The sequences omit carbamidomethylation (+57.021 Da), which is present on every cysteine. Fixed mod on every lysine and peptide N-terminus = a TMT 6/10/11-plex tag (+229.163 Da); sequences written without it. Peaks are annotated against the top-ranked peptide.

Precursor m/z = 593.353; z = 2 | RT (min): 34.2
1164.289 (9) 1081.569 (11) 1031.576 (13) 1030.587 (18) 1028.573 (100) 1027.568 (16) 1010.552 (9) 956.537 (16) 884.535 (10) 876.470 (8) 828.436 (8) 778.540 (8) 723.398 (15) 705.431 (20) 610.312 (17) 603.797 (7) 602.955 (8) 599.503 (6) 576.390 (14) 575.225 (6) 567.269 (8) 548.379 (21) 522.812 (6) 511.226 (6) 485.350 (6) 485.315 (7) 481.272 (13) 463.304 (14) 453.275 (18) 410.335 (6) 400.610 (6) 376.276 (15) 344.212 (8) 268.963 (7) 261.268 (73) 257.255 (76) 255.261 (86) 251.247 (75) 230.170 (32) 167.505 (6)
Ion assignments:
ion	m/z
y1	376.276
y2	463.304
y3	576.390
y4	705.431
b2	344.212
b3	481.272
b4	610.312
b5	723.398
a3	453.275
intact tag	230.170
Interpretation: GGHELSK
P(correct): 0.99
Elemental formula: C46[13C]8H90N12[15N]2O15
Calculated monoisotopic mass: 1184.6919 Da
Matched intensity: 20%
Backbone bonds with an ion: 5 of 6
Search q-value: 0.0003
Neutral mass: 1184.691 Da

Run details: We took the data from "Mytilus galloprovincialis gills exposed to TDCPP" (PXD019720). Taxon: Mytilus galloprovincialis. Sample conditions: run type: fraction series; material: gills; mixed conditions: control, solvent control (acetone) and TDCPP 10 µg/L at 7 and 28 days; extract: high pH reversed-phase peptide fraction; fraction: fraction 6. Digestion: trypsin. Tandem mass spectra were obtained on LTQ Orbitrap Elite.